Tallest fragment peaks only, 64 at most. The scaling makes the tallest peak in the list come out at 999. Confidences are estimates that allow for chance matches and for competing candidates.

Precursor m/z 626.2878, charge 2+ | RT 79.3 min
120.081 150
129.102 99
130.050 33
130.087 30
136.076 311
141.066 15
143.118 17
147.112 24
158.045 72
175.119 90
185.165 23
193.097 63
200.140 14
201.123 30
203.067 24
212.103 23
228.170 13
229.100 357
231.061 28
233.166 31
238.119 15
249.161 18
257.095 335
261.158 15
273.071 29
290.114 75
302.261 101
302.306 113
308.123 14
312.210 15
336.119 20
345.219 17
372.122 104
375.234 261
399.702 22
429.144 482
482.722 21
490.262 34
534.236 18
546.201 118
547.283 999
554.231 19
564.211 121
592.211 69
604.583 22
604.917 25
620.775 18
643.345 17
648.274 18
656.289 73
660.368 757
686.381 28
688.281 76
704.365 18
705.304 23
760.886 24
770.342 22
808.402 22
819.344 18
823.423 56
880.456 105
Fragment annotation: 175.12 = y(1), 375.23 = y(3), 490.26 = y(4), 547.28 = y(5), 660.37 = y(6), 823.42 = y(7), 880.46 = y(8), 257.10 = b(2), 372.12 = b(3), 429.14 = b(4), 592.21 = b(5), 643.35 = y(6)-NH3, 229.10 = a(2), 564.21 = a(5), 201.12 = internal-SI, 203.07 = internal-DS, 336.12 = internal-DGY, 136.08 = immonium Y
Proposed peptide: C(pyrocam)LDGYIGDSIR
Estimated confidence: 0.75
Neutral mass: 1250.561 Da

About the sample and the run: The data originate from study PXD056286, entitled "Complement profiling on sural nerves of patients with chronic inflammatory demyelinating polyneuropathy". Species of origin: Homo sapiens. Sample conditions: material: sural nerve. Protein cleavage by trypsin. The fragmentation method was HCD, and the measurements were made on Q Exactive HF.